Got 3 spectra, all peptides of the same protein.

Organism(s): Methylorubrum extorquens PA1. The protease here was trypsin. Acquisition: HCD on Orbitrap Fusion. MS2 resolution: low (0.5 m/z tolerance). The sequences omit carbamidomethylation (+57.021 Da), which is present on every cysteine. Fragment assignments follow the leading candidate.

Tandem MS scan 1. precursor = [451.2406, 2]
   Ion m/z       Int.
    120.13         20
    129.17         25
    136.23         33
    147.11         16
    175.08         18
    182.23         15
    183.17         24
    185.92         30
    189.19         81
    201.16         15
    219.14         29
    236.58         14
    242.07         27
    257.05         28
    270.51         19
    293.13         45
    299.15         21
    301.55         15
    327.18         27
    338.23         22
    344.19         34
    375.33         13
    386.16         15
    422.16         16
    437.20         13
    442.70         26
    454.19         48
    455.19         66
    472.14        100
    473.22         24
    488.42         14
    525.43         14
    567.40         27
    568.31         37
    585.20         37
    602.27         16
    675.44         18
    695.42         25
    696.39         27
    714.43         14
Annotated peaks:
472.14: b5
189.19: y2
455.19: b5-17
454.19: b5-18
568.31: b6-17
585.20: b6
344.19: b4
567.40: b6-18
327.18: b4-17
696.39: b7-17
695.42: b7-18
473.22: b5 13C
299.15: y3-18
Plausible peptides:
1. QSAGQLQVA (0.99)

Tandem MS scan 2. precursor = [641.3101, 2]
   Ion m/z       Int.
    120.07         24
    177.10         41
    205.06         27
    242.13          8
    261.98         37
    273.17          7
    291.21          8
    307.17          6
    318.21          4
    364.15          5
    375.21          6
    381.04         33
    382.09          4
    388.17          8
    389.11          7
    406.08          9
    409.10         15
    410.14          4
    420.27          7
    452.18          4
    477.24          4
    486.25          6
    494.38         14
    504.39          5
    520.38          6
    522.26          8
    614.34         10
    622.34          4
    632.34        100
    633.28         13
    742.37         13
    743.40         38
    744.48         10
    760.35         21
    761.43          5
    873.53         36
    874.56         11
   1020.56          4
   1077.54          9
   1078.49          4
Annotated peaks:
177.10: a2
743.40: y7-17
261.98: b3
873.53: y8
381.04: y7^2 or a4
205.06: b2
120.07: imm. F
760.35: y7
409.10: b4
494.38: a5
742.37: y7-18
874.56: y8 13C
614.34: y6-18
744.48: y7-17 13C
1077.54: y10
406.08: y4
522.26: b5
291.21: y3
388.17: y4-18
273.17: y3-18
761.43: y7 13C
504.39: b5-18
622.34: a6
1078.49: y10 13C
410.14: b4 13C
Plausible peptides:
1. GFGFIQPEDGSK (0.99)

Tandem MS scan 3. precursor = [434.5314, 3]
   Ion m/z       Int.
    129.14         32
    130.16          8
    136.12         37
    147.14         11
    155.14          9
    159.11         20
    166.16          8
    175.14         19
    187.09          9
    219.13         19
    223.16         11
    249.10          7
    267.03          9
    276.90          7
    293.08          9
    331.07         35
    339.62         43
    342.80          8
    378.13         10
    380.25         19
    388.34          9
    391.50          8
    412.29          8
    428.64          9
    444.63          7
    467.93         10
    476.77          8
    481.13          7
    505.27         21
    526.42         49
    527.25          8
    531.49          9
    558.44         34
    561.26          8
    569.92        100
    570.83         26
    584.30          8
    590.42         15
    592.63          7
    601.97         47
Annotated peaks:
601.97: y9^2
136.12: imm. Y
331.07: y2
558.44: y8^2
159.11: a2
175.14: y1
378.13: b6^2
187.09: b2
412.29: y6^2
166.16: y2^2
476.77: y7^2
Plausible peptides:
1. VSYEM[Oxidation]ETDRR (0.99)

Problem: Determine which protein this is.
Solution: Cold-shock protein (cspE, A0A1S1P5F5).

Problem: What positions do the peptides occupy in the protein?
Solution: GFGFIQPEDGSK (14-25), VSYEMETDRR (48-57), QSAGQLQVA (61-69).

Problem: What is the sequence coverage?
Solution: A total of 31 of 69 residues (45%).